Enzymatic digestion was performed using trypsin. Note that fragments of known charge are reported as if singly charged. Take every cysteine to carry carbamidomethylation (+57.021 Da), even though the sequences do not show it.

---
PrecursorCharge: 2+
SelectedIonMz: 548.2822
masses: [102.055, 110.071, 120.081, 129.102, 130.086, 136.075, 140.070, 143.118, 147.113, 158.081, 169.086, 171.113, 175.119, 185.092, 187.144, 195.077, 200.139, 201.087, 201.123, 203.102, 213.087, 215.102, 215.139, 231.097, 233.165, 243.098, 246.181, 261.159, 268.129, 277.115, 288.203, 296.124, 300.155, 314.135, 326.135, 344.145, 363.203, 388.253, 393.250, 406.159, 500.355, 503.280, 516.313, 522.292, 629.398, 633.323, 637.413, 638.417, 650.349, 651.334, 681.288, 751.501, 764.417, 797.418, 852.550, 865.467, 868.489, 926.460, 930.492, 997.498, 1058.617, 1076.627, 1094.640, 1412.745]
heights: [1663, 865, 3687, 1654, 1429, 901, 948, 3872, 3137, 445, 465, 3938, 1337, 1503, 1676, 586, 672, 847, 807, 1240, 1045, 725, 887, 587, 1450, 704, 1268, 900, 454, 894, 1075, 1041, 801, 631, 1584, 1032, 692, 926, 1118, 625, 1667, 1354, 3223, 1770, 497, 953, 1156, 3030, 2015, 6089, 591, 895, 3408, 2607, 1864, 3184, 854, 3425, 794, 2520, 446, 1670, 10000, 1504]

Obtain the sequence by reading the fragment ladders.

The neutral mass is 1094.550 Da for the 2+ precursor at m/z 548.2822.

y ions in order from the C-terminus, measured from water plus a proton (19.018):
y1 147.113: +128.095 = K
y2 246.181: +99.068 = V
y3 393.250: +147.069 = F
y4 522.292: +129.042 = perhaps E
y5 651.334: +129.042 = E
y6 764.417: +113.083 = L/I
y7 865.467: +101.050 = T
Between the last y ion and the whole peptide (MH+): 230.09 = a gap that fits E + T, or M + V (order open)

Together the steps give <230.09>TLE<129.042>FVK, with each open stretch written as its mass. L = Leu or Ile.

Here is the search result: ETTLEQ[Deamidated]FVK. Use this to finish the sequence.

The gap of 230.09 is ET, calculated 230.090.
The gap of 129.042 is Q[Deamidated], calculated 129.043.
Total: 1094.550 Da calculated, 1094.550 Da from the precursor.

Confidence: secure
Fragment matches:
102.055,a1+
120.081,immonium F
129.102,y1-H2O+
130.086,y1-NH3+
147.113,y1+
203.102,a2+
213.087,b2-H2O+
231.097,b2+
246.181,y2+
314.135,b3-H2O+
393.250,y3+
406.159,int(EQ[Deamidated]F)
522.292,y4+
633.323,y5-H2O+
651.334,y5+
764.417,y6+
865.467,y7+